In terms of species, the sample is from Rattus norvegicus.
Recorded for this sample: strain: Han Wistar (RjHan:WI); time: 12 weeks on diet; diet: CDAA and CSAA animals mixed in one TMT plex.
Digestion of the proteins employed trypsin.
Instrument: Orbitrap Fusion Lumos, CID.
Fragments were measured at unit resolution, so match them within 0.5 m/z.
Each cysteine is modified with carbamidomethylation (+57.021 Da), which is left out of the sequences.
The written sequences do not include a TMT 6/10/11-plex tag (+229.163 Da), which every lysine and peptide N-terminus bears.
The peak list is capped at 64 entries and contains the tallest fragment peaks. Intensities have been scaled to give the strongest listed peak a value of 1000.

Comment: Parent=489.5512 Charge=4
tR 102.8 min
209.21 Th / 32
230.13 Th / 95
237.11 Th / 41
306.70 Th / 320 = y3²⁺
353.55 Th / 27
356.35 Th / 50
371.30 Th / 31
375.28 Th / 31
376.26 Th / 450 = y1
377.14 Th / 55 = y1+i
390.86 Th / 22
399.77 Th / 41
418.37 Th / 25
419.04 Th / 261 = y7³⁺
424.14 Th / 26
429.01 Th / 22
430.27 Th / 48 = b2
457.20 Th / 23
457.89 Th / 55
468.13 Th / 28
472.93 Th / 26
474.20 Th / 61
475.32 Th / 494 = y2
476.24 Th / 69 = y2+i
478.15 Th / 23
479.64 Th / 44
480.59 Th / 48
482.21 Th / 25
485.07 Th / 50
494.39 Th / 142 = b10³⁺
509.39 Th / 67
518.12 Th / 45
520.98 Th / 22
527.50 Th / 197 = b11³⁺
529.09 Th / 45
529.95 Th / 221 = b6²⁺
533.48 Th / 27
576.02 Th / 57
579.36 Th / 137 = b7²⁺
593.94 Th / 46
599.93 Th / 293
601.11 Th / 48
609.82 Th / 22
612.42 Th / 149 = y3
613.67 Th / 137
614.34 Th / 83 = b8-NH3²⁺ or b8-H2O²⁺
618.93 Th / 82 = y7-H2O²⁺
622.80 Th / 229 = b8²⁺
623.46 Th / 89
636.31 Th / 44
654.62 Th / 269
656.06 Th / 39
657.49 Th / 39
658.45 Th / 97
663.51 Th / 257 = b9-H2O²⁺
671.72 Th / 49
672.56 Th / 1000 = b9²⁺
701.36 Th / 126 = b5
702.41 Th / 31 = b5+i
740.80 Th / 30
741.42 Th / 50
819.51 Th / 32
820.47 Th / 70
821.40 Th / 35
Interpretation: AEVGDKVSVHVK, probability 99%
Mods: only the fixed ones
Mass error: -3.2 ppm
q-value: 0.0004
Organism: Rattus norvegicus